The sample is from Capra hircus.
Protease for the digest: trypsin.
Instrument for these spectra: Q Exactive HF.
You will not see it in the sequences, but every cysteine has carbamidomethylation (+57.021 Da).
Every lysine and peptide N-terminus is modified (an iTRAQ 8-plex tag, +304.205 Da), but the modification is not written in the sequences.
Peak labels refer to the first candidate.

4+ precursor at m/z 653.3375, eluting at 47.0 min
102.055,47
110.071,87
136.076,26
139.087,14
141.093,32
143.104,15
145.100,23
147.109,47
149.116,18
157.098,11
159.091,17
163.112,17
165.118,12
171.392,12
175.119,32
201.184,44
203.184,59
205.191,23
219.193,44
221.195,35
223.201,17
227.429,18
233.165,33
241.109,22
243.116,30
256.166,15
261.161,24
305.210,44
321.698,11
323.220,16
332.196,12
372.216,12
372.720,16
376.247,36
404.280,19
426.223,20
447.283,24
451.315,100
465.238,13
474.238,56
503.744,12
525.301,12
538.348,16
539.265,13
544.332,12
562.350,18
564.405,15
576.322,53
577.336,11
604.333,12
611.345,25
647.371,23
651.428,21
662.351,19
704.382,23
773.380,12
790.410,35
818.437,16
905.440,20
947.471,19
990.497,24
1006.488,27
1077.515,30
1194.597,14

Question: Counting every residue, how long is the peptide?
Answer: Peptide length = 23 residues.

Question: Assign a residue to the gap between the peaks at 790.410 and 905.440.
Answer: They sit 115.030 apart, and that matches asparagine (N) with deamidation (residue mass 115.027).

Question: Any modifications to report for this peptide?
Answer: Yes, it bears deamidation on N16.

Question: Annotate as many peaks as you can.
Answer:
175.119,y_1 +R
426.223,y_3 +NH
662.351,y_5 +HV
790.410,y_7 +GA
905.440,y_8 +N[Deamidated]
1006.488,y_9 +T
503.744,y_9^2
1077.515,y_10 +A
539.265,y_10^2
376.247,b_1 +A
447.283,b_2 +A
576.322,b_3 +E
647.371,b_4 +A
704.382,b_5 +G
818.437,b_6 +N
947.471,b_7 +E
773.380,y_7-NH3
256.166,internal-AAL
332.196,internal-ALF
102.055,imm E
110.071,imm H

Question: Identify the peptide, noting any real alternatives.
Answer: AAEAGNEAAALFLATN[Deamidated]GAHVNHR
Estimated confidence: 99%
Could also be: none in contention

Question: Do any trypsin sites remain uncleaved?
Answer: None were missed.